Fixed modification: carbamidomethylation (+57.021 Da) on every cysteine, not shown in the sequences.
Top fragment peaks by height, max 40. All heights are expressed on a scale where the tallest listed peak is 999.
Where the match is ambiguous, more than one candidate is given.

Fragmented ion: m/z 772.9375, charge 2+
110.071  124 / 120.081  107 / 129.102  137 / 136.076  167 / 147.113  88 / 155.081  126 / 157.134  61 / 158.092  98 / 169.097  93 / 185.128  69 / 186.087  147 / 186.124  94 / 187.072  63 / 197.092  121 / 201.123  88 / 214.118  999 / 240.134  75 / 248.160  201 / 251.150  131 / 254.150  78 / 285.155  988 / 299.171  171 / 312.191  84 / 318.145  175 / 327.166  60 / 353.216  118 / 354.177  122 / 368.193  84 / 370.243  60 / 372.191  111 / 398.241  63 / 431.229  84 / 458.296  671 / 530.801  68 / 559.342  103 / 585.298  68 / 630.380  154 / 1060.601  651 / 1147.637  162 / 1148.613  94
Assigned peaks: y1-H2O (129.102), imm(Y) (136.076), y1 (147.113), internal PG (155.081), internal AL-CO (157.134), internal NA-CO (158.092), internal AL (185.128), internal NA (186.087), a2 (186.124), b2-NH3 (197.092), internal LS (201.123), b2 (214.118), y2 (248.160), b3 (285.155), internal NAL (299.171), internal TPL (312.191), internal PGY (318.145), a4 (370.243), b4 (398.241), internal PGYI (431.229), y4 (458.296), y10^2+ (530.801), y5 (559.342), y6 (630.380), y10 (1060.601), y11 (1147.637)
Proposed peptides:
1. VNALSPGYIATPLTK, 99%
PTMs: none | Calculated monoisotopic mass: 1543.8610 Da | Precursor mass error: -0.4 ppm | Protein: D-arabinitol 2-dehydrogenase [ribulose-forming] (DASC09_033790, A0AAV5QMT1) | Protein positions: 211-225 | Residues the ladder does not order: V1-N2, P6-I9, P12-L13

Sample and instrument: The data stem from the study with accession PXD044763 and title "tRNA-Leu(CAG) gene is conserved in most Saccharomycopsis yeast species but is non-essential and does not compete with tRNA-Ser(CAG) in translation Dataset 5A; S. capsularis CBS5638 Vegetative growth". The sample was sourced from Saccharomycopsis capsularis. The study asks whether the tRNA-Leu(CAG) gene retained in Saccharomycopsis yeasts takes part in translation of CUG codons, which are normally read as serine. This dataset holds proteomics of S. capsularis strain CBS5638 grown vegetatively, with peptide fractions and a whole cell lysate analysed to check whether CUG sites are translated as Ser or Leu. Sample conditions: strain: CBS5638; material: cells; time: 3 days (vegetative growth); medium: YPD agar. Proteins were cut into peptides with trypsin. MS used: Q Exactive. Fragments with a clear isotope pattern were recalculated as singly charged ions.